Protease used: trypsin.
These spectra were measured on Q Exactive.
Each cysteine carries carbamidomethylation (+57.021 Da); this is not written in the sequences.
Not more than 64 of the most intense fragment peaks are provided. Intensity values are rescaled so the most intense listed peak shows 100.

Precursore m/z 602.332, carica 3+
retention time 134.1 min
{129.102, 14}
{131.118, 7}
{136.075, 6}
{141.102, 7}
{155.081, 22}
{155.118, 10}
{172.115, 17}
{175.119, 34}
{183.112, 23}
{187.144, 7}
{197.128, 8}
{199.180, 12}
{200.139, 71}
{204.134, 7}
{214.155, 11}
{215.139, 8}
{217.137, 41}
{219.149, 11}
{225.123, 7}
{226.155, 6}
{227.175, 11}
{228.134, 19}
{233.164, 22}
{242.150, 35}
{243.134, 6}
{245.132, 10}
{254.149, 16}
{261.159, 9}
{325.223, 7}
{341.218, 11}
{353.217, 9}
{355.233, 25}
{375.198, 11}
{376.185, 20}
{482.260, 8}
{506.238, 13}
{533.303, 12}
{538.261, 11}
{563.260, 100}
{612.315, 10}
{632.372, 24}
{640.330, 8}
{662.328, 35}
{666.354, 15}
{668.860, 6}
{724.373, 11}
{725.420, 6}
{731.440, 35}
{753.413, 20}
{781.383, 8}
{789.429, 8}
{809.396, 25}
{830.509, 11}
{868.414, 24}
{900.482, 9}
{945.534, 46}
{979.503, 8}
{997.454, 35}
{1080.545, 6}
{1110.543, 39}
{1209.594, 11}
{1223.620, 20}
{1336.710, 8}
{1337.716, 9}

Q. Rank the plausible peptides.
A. NLLQLLLESDKYAER [0.99]

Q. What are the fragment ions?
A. {"Imm-Y": 136.075, "y1": 175.119, "a2": 200.139, "b2": 228.134, "b3": 341.218, "int LLQ": 355.233, "y3": 375.198, "y4": 538.261, "y10++": 612.315, "y5": 666.354, "y11++": 668.860, "y12-NH3++": 724.373, "y6": 781.383, "y13++": 789.429, "y7": 868.414, "y8": 997.454, "y9": 1110.543, "y10": 1223.620, "y11": 1336.710, "y11 isotope": 1337.716}

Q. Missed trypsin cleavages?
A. Yes: after K11 (1 in all).